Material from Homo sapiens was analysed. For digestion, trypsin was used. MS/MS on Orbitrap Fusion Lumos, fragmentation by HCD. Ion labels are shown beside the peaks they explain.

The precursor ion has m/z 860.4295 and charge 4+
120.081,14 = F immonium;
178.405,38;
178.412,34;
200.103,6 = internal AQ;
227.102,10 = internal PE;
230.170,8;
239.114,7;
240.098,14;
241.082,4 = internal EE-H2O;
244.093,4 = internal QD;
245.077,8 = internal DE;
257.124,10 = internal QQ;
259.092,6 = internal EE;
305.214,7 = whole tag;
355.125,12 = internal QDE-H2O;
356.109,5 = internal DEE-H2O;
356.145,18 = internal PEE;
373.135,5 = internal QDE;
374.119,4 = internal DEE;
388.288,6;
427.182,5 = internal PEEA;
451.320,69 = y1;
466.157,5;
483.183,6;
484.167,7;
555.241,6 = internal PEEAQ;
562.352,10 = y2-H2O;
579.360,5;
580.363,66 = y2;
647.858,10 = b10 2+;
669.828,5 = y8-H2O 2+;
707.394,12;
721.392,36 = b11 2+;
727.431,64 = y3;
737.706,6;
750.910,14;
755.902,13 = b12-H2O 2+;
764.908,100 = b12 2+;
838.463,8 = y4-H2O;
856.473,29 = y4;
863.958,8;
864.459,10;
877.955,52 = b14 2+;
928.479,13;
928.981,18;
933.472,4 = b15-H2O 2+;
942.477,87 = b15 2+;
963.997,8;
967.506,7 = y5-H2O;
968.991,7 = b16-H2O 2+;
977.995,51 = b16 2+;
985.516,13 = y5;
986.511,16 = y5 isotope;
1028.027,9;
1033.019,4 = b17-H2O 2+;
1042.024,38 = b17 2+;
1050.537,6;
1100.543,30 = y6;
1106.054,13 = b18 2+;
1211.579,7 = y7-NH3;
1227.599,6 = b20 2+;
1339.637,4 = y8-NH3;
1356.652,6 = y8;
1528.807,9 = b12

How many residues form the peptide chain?
It contains 25 residues.

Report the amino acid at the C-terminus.
Lysine (K).

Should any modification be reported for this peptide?
Yes. To be listed: a TMTpro tag on the N-terminus and a TMTpro tag on K25.

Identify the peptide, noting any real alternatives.
[TMTpro]-SFGTRPLSSGFSPEEAQQQDEEFEK[TMTpro]
Est. probability: 99%

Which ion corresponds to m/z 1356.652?
Ion: y8. m/z: 1356.652. Corresponds to the last 8 residues (QQDEEFEK), charge 1+.

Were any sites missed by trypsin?
It has none.

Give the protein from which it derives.
182 kDa tankyrase-1-binding protein (TNKS1BP1, Q9C0C2), residues 976 to 1000.